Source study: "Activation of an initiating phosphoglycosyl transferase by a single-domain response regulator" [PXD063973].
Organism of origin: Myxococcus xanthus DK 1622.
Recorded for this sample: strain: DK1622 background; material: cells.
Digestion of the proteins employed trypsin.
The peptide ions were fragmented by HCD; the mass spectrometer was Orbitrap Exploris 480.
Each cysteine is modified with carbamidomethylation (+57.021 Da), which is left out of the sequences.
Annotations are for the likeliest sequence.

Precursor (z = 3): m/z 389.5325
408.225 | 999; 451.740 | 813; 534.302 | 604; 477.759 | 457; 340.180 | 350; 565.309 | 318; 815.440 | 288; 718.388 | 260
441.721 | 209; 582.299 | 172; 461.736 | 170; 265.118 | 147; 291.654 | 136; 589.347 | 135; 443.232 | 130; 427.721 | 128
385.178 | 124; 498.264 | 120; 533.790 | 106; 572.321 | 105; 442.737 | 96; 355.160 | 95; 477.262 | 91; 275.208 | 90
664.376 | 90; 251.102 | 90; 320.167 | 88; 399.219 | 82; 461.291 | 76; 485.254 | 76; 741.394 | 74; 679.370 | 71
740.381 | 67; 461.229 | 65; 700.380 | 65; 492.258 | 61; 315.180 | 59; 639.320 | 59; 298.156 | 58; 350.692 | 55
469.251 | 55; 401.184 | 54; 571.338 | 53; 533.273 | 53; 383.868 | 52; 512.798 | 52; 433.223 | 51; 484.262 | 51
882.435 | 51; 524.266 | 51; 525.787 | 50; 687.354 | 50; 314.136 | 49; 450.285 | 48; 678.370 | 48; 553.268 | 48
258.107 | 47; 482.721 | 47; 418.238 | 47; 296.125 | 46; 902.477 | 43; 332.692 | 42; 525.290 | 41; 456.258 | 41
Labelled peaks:
  251.102 int YS
  258.107 int EQ
  265.118 b2
  275.208 y2
  296.125 int SPE-18
  314.136 int SPE
  315.180 int WK
  350.692 y5-18^2
  355.160 int PEQ
  399.219 y6-18^2
  408.225 y6^2
  442.737 y7-18^2
  443.232 y7-17^2
  451.740 y7^2
  461.291 y3
  524.266 y8-18^2
  533.273 y8^2
  571.338 y4-18
  572.321 y4-17
  589.347 y4
  700.380 y5-18
  718.388 y5
  815.440 y6
  902.477 y7
Call: TYSPEQWKK, probability 99%
Formula: C54H79N13O16 | Calculated monoisotopic mass: 1165.5768 Da | Bonds covered: 7 of 8 | Source protein: BolA/YrbA family protein (MXAN_2023, Q1DAS1) | Location: 73-81 | Protein's organism: Myxococcus xanthus | Order not shown by the fragments: none